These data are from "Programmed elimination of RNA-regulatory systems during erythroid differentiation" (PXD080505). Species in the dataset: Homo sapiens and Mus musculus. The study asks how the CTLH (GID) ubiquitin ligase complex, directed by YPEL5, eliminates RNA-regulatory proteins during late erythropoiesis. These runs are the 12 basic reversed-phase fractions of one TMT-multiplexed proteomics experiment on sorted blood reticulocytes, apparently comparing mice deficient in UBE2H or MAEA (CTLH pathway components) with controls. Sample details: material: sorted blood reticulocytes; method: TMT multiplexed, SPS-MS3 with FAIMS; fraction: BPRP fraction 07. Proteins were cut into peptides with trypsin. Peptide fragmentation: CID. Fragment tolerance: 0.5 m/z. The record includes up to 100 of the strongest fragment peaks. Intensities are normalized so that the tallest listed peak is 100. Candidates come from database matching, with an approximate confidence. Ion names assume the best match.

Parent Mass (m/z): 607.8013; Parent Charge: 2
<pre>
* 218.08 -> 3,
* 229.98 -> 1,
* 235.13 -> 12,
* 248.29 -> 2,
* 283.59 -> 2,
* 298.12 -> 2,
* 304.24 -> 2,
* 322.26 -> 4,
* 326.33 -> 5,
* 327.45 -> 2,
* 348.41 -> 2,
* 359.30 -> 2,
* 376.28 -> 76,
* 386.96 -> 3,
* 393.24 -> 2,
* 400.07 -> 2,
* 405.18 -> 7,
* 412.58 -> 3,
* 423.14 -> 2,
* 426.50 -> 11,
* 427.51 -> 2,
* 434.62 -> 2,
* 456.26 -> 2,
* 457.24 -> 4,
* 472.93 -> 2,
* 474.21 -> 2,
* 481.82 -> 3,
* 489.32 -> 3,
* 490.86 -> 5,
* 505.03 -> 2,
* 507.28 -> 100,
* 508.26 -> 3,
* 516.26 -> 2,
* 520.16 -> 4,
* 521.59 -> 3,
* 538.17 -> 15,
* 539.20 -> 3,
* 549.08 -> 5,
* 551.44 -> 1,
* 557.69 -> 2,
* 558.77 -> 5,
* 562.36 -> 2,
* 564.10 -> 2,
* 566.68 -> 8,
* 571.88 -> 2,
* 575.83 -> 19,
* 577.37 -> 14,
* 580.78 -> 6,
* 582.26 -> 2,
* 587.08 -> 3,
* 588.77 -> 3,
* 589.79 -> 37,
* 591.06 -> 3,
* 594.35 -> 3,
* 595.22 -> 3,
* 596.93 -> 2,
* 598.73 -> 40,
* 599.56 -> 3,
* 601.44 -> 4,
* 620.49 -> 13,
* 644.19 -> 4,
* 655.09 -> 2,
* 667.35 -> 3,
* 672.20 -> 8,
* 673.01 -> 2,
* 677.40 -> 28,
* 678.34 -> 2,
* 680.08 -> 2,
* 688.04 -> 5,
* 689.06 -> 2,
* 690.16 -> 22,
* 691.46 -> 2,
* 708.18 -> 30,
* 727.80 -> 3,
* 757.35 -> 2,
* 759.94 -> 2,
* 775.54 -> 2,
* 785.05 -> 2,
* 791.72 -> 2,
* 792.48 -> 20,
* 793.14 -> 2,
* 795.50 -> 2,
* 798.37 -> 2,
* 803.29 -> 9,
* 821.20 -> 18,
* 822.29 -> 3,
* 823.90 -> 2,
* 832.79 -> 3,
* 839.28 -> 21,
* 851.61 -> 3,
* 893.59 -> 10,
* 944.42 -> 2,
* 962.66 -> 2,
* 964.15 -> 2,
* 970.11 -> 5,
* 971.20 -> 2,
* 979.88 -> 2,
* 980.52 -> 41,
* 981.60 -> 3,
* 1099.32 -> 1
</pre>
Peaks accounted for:
235.13 b2
376.28 y1
405.18 b4-H2O
423.14 b4
489.32 y2-H2O
507.28 y2
508.26 y2 13C
520.16 b5-H2O
538.17 b5
539.20 b5 13C
595.22 b6
598.73 precursor-H2O(2+)
620.49 y3
677.40 y4
678.34 y4 13C
690.16 b7-H2O
708.18 b7
792.48 y5
821.20 b8-H2O
822.29 b8-H2O 13C
839.28 b8
893.59 y6
980.52 y7
981.60 y7 13C
Call: SM(ox)STDGLMK(tmt)
Confidence: firm
Mods: oxidation on M2 and a TMT 6/10/11-plex tag on K9; Formula: C46[13C]4H88N11[15N]O18S2; Calculated mass: 1213.5886 Da; Intensity explained: 63%; Protein match: Citrate synthase, mitochondrial (Cs, Q9CZU6); Residues: 451-459; Neutral mass: 1213.588 Da